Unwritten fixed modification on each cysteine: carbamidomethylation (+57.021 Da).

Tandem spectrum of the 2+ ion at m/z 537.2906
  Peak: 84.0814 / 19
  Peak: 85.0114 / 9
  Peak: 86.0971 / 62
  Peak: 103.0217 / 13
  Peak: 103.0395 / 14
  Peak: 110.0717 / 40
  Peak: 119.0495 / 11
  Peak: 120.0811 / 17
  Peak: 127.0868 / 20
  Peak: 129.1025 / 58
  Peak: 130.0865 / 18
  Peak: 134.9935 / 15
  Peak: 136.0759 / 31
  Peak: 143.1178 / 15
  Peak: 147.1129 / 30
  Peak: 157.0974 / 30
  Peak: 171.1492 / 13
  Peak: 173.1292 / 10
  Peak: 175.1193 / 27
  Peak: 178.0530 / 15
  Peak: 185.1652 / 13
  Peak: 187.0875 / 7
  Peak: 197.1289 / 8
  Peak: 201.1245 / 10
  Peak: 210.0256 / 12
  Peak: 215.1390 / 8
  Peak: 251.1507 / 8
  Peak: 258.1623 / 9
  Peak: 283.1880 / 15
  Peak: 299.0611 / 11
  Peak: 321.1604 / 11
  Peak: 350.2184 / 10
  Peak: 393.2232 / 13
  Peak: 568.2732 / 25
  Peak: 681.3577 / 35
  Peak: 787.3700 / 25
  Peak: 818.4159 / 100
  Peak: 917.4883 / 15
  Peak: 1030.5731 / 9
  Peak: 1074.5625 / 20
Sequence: (carb)-LVHLSNGYK
How sure: fairly confident
Elemental formula: C48H76N14O14 | Theoretical neutral mass: 1072.5665 Da | Bonds covered: 5 of 8 | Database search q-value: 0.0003 | Protein match: Fatty acid synthase subunit beta (FAS1, P07149) | Protein positions: 1350-1358 | Measured neutral mass: 1072.567 Da
Fragment assignments: 818.4159 -> y7, 86.0971 -> immonium L/I, 129.1025 -> a1, 110.0717 -> immonium H, 681.3577 -> y6, 136.0759 -> immonium Y, 147.1129 -> y1, 157.0974 -> b1, 568.2732 -> y5, 84.0814 -> immonium K-NH3, 130.0865 -> y1-NH3, 917.4883 -> y8, 393.2232 -> b3, 201.1245 -> int(LS), 173.1292 -> int(LS-CO), 350.2184 -> int(VHL), 251.1507 -> int(HL)

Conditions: Species in the dataset: Chlamydomonas reinhardtii and Saccharomyces cerevisiae. Sample details: material: cell lysate; medium: full medium with 2% glucose; extract: GFP-Trap co-immunoprecipitation, on-bead tryptic digest. The sample was digested using trypsin. MS used: Q Exactive HF. Multiply charged fragments may be listed at their singly charged m/z, since the data were charge-deconvoluted.